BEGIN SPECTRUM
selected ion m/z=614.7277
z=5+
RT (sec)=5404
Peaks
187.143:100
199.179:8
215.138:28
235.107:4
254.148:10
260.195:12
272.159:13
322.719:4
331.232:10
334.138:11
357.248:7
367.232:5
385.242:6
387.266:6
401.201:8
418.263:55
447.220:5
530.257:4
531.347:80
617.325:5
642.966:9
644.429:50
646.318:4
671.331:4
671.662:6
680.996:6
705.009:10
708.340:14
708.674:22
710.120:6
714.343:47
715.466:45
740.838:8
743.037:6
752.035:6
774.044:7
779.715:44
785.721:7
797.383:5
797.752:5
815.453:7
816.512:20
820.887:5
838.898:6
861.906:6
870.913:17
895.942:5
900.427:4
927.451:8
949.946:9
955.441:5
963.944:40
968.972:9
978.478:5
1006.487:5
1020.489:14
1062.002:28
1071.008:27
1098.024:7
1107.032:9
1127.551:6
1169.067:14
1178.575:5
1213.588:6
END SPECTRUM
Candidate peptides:
  TLGEFIVEKQHEFSHATGELTALLSAIK (fairly confident, 90%)
Modified residues: none
Chemical formula: C139H221N35O43
Calculated mass: 3068.6183 Da
Precursor error: -5.2 ppm
Explained intensity: 67%
Backbone bonds with an ion: 13 of 27
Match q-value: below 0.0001
Residues the ladder does not order: T1-L2, F5-A16, T17-G18, I27-K28
Peaks accounted for: a2 (187.143); b2 (215.138); internal-FS (235.107); b3-H2O (254.148); y2 (260.195); b3 (272.159); y6 2+ (322.719); y3 (331.232); internal-GEF (334.138); internal-ALLS (385.242); b4 (401.201); y4 (418.263); internal-LGEF (447.220); b5-H2O (530.257); y5 (531.347); y6 (644.429); b18 3+ (671.331); b18 3+ isotope (671.662); b19 3+ (714.343); y7 (715.466); b20 3+ (752.035); b21 3+ (785.721); y8 (816.512); b16 2+ (927.451); b17-H2O 2+ (968.972); b18 2+ (1006.487); b19-H2O 2+ (1062.002); b19 2+ (1071.008); b20 2+ (1127.551); b21-H2O 2+ (1169.067); b22 2+ (1213.588)

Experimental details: The proteins had been digested by trypsin. The fragmentation method was HCD, and the measurements were made on Orbitrap Fusion Lumos.